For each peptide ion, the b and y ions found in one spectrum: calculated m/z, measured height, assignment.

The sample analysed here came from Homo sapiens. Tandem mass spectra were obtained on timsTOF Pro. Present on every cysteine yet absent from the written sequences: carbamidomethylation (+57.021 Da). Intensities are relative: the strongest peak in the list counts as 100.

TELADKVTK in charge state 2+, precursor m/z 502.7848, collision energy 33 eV
  (231.098, 58) b2
  (248.160, 69) y2
  (347.229, 93) y3
  (415.219, 65) b4
  (530.246, 76) b5
  (590.351, 22) y5
  (661.388, 100) y6
  (757.409, 39) b7
  (774.472, 54) y7
  (858.457, 77) b8
  (903.515, 25) y8

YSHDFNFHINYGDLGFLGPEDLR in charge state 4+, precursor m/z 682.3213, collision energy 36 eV
  (288.203, 37) y2
  (315.166, 44) y5^2
  (343.677, 64) y6^2
  (388.162, 24) b3
  (403.230, 30) y3
  (503.188, 10) b4
  (524.717, 51) b8^2
  (532.273, 9) y4
  (616.320, 20) y11^2
  (629.325, 94) y5
  (638.281, 38) b10^2
  (650.257, 46) b5
  (686.347, 100) y6
  (719.812, 21) b11^2
  (748.323, 35) b12^2
  (764.300, 3) b6
  (783.383, 16) y14^2
  (799.431, 51) y7
  (805.837, 73) b13^2
  (890.889, 32) b15^2
  (911.368, 15) b7
  (946.499, 21) y8
  (964.424, 32) b16^2
  (1048.427, 27) b8
  (1049.476, 20) b18^2
  (1161.511, 23) b9
  (1162.524, 23) b20^2
  (1276.579, 4) b22^2

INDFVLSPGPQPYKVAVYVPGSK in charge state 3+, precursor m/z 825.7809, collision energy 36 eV
  (343.161, 71) b3
  (388.219, 90) y4
  (487.287, 64) y5
  (490.230, 81) b4
  (589.298, 87) b5
  (650.351, 100) y6
  (654.372, 56) y12^2
  (702.382, 56) b6
  (749.419, 16) y7
  (795.438, 68) y15^2
  (820.456, 25) y8
  (843.964, 76) y16^2
  (886.467, 18) b8
  (887.480, 75) y17^2
  (944.022, 81) y18^2
  (993.557, 23) y19^2
  (995.028, 79) b18^2
  (1067.091, 40) y20^2
  (1124.604, 77) y21^2
  (1428.716, 71) b13

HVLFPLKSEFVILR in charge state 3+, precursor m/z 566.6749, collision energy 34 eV
  (237.135, 43) b2
  (350.219, 58) b3
  (401.287, 33) y3
  (497.287, 63) b4
  (500.355, 7) y4
  (594.340, 46) b5
  (647.424, 100) y5
  (674.903, 36) y11^2
  (707.424, 28) b6
  (776.466, 31) y6
  (863.499, 49) y7
  (991.594, 28) y8
  (1104.678, 42) y9